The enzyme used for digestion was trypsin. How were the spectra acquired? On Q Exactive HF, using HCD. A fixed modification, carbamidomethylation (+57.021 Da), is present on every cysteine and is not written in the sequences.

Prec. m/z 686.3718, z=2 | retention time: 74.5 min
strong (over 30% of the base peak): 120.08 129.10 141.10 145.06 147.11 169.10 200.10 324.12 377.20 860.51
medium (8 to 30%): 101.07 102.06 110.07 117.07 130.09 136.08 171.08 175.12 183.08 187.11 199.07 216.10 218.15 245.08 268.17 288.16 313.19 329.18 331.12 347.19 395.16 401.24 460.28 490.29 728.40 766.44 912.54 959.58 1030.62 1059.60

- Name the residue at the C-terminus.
  K, lysine.

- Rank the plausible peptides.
  EDPAVSSLLIEAK - confident

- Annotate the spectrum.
  102.06 is a(1), 129.10 is y(1)-18, 130.09 is y(1)-17, 147.11 is y(1), 218.15 is y(2), 245.08 is b(2), 268.17 is internal PAV, 288.16 is internal SSL, 324.12 is b(3)-18, 329.18 is y(3)-18, 347.19 is y(3), 395.16 is b(4)-18, 401.24 is internal SSLL, 460.28 is y(4), 860.51 is y(8), 959.58 is y(9), 1030.62 is y(10)

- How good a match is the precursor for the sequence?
  Error -0.2 ppm vs. calculated m/z 686.3719.

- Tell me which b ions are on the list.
  b2.

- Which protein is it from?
  Glutathione-dependent dehydroascorbate reductase (GSTO1, A0ABI7VZF3), residues 316 to 328.

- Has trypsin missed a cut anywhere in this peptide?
  No, none.